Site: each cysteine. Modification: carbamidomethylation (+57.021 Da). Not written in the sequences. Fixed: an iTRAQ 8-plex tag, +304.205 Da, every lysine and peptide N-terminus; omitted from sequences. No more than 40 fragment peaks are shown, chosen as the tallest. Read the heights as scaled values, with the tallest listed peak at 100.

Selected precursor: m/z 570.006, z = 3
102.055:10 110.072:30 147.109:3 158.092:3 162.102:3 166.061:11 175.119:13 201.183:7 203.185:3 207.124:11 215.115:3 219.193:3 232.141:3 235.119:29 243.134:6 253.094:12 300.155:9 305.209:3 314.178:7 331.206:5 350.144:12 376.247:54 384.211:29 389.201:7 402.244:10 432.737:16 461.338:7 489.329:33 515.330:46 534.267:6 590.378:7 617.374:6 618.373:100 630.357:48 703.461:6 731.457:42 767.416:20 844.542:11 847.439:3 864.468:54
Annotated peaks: 175.12 y1 +R, 232.14 y2 +G, 331.21 y3 +V, 402.24 y4 +A, 515.33 y5 +L, 630.36 y6 +D, 767.42 y7 +H, 384.21 y7^2+, 864.47 y8 +P, 432.74 y8^2+, 376.25 b1 +A, 489.33 b2 +I, 618.37 b3 +E, 731.46 b4 +L, 844.54 b5 +L, 158.09 y1-NH3, 215.12 y2-NH3, 314.18 y3-NH3, 847.44 y8-NH3, 461.34 a2, 590.38 a3, 703.46 a4, 207.12 PH-CO internal, 235.12 PH internal, 243.13 IE internal, 253.09 HD internal, 300.16 DLA internal, 350.14 PHD internal, 534.27 PHDLA internal, 102.06 imm(E), 110.07 imm(H)
Sequence: AIELLPHDLAVGR 99%
Modifications: only the fixed ones; Chemical formula: C70[13C]7H130N21[15N]O21; Calculated monoisotopic mass: 1706.9986 Da; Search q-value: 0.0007; Precursor neutral mass: 1706.996 Da

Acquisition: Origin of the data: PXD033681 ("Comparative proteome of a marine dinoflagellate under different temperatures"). The sample comes from Prorocentrum donghaiense. Experimental condition: material: cells; medium: K medium in filtered seawater (30 psu); itraq mix: 19, 22, 25 and 28 °C, two biological replicates each. The protease here was trypsin. The instrument was Q Exactive, and the fragmentation method was HCD.